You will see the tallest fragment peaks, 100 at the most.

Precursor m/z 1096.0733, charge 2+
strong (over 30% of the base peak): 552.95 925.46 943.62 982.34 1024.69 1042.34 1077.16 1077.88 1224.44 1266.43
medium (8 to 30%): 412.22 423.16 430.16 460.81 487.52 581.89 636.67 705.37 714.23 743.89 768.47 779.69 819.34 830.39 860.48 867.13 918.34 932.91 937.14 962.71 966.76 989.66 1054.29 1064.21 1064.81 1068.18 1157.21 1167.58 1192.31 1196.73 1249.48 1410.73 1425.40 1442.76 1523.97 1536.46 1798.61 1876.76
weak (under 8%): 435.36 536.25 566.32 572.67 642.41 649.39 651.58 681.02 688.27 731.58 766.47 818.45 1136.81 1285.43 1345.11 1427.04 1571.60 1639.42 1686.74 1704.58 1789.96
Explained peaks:
mz,ion
925.46,y8
1224.44,y11 +GE(me)V
1410.73,y13 +DA
1523.97,y14 +I
982.34,y18^2
1266.43,b12
651.58,b6-NH3
1024.69,y9 or b10
1167.58,y10 or b11
Best match: NIIQQAIDAGE(me)VPSYNAFVK
Confidence in the match: 35%
Neutral mass: 2190.132 Da

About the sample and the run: This one is from Homo sapiens. Digested with trypsin. Fragment tolerance: 0.5 m/z.